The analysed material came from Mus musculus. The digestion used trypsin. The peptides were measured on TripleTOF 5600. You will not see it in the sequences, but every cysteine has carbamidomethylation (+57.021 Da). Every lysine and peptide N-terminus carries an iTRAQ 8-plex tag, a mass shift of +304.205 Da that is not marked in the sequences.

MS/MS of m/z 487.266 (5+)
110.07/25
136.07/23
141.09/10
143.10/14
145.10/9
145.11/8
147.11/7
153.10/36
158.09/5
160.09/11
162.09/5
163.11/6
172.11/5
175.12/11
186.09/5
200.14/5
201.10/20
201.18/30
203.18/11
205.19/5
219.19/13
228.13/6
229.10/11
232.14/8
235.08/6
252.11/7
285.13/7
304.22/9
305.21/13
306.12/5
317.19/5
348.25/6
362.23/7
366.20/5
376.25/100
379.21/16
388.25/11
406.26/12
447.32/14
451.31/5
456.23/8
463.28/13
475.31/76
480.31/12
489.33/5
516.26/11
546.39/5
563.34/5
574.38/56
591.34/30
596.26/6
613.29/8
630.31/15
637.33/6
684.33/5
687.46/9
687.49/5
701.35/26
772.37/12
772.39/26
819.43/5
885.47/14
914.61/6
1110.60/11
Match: TGQPMINLYTDRETGK
Assignment confidence: 90%
Mods: only the fixed ones
Intensity explained: 14%
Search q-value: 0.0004
Stretches of unproven order: P4-M5, I6-L8, T10-G15
Explained peaks:
| m/z | ion |
|---|---|
| 451.31 | y1 |
| 1110.60 | y7 |
| 637.33 | y8²⁺ |
| 406.26 | b1 |
| 463.28 | b2 |
| 591.34 | b3 |
| 819.43 | b5 |
| 563.34 | a3 |
| 136.07 | imm Y |
| 305.21 | cleaved tag |
Looks chimeric with: AVVLAANHFGR, 3+, precursor 486.95. Ions: y1 175.12, y2 232.14, y3 379.21, y4 516.26, b3 574.38, y5 630.31, b4 687.46, y8 885.47